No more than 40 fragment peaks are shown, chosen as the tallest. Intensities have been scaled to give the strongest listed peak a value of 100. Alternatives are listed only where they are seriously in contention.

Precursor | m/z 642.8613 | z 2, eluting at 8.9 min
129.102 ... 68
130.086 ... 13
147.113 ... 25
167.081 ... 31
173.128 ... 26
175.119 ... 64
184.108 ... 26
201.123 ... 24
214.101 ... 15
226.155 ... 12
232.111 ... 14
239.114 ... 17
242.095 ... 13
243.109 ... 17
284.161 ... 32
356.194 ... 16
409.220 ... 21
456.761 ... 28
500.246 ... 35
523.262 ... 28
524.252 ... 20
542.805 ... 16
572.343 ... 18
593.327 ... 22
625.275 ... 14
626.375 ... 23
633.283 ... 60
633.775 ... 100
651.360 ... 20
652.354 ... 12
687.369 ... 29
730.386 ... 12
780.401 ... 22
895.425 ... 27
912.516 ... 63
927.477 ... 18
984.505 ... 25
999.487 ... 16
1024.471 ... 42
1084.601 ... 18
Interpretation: VTTAPKN[Deamidated]GLGPTK
Estimated probability: 98%
Bonds covered: 6 of 12
Residues whose order the peaks leave open: T3-A4, P5-K6, G8-T12
Peak identities: 129.10 (y1-H2O+), 130.09 (y1-NH3+), 147.11 (y1+), 173.13 (a2+), 201.12 (b2+), 284.16 (b3-H2O+), 456.76 (y9++), 542.81 (y11++), 572.34 (y6+), 593.33 (y12++), 687.37 (y7+), 912.52 (y9+), 1084.60 (y11+)

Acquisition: Protein cleavage by trypsin. Ions fragmented via HCD.